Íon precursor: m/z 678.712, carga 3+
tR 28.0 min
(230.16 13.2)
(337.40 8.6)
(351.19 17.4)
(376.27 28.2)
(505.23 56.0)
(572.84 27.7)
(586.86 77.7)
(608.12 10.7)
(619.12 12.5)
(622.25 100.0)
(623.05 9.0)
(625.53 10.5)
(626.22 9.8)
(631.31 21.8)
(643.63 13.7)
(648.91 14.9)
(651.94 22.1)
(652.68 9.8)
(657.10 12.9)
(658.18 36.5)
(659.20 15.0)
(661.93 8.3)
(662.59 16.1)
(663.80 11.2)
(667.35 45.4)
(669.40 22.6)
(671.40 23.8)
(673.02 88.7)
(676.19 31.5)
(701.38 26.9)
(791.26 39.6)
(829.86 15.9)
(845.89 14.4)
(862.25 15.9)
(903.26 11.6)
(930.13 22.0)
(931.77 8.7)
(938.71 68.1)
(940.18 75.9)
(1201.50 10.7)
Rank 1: [TMT6plex]-NK[TMT6plex]PPNYAN[Deamidated]GNEK[TMT6plex] [0.98]
Chemical formula: C81[13C]12H147N20[15N]3O27; Monoisotopic mass: 2033.1150 Da; Bonds covered: 7 of 11; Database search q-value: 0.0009; Order not fixed by the main ion series: P3-Y6, G9-N10
Identified fragments: 351.19 = b2++; 376.27 = y1+; 505.23 = y2+; 586.86 = b6++; 619.12 = y3+ or y9++; 622.25 = b7++; 658.18 = y10-H2O++ or y4-H2O+; 667.35 = y10++; 673.02 = precursor-H2O+++; 676.19 = y4+; 701.38 = b2+; 791.26 = y5+; 829.86 = b11++; 845.89 = y11++; 862.25 = y6+

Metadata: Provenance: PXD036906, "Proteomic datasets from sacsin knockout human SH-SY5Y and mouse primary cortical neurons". Species sampled: Mus musculus. Protease: trypsin. Fragmentation technique: CID. Fragment m/z values are accurate only to about 0.5.